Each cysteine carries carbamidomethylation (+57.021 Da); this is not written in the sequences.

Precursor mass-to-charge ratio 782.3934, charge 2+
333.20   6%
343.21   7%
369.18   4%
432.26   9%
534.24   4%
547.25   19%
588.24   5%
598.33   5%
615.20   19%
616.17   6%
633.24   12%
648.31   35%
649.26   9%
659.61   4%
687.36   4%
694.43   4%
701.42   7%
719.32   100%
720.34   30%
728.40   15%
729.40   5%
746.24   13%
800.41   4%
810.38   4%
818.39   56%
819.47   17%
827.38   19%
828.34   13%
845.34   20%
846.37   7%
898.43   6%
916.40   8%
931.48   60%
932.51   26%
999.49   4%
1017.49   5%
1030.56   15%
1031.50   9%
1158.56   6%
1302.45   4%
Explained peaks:
333.20: y3
432.26: y4
534.24: b5
547.25: y5
615.20: b6-H2O
633.24: b6
648.31: y6
649.26: y6 13C
694.43: y13-H2O^2
701.42: y7-H2O
719.32: y7
720.34: y7 13C
728.40: b7-H2O
746.24: b7
800.41: y8-H2O
818.39: y8
819.47: y8 13C
827.38: b8-H2O
845.34: b8
846.37: b8 13C
898.43: b9-H2O
916.40: b9
931.48: y9
932.51: y9 13C
999.49: b10-H2O
1017.49: b10
1030.56: y10
1031.50: y10 13C
1158.56: y11
1302.45: b13
Proposed peptide: SASCQVLVATDVASR
Probability: 99%
PTMs: only the fixed ones
Monoisotopic mass: 1562.7723 Da
Backbone bonds with an ion: 10 of 14
From protein: Probable eukaryotic initiation factor 4A (TCDM_00483, V5BS80)
Location: 433-447
Species: Trypanosoma cruzi
Measured neutral mass: 1562.772 Da
Residues whose order the peaks leave open: S1-C4, S14-R15

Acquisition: The origin of the sample is Trypanosoma cruzi Dm28c. Conditions of this sample: strain: Dm28c; treatment: pull-down bait TcSub2. The enzyme used for digestion was trypsin. Instrument of acquisition: LTQ Orbitrap XL ETD. Expect fragment mass errors of up to 0.5 m/z.